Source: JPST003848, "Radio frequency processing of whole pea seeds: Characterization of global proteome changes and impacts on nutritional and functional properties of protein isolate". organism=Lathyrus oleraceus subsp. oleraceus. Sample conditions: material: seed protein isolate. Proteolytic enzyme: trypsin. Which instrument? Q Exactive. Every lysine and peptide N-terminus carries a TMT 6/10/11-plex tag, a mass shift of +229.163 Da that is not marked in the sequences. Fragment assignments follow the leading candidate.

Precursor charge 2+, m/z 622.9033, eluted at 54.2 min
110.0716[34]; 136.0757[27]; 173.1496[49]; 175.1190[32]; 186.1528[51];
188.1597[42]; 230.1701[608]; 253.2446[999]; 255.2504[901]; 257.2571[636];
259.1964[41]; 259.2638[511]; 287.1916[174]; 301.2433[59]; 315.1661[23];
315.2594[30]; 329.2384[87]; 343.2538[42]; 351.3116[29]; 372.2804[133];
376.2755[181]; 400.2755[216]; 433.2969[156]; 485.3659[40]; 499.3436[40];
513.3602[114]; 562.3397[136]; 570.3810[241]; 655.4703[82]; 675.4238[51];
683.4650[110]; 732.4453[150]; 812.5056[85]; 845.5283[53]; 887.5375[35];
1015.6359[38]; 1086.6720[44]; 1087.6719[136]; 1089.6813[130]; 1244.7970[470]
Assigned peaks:
376.28: y1+
433.30: y2+
562.34: y3+
675.42: y4+
732.45: y5+
845.53: y6+
287.19: b1+
400.28: b2+
513.36: b3+
570.38: b4+
683.47: b5+
812.51: b6+
259.20: a1+
372.28: a2+
485.37: a3+
655.47: a5+
1244.80: prec+
230.17: intact tag
Likeliest peptide: GLLGIEGK
Estimated probability: 99%
Also possible: nothing close
PTMs: only the fixed ones; Chemical formula: C51[13C]8H103N11[15N]2O15; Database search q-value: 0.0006; Source protein: NAD(P)H-dependent D-xylose reductase (XR) (KIW84_022454, A0A9D4YCJ8); Taxon: Pisum sativum; Neutral mass: 1243.792 Da; Order not fixed by the main ion series: none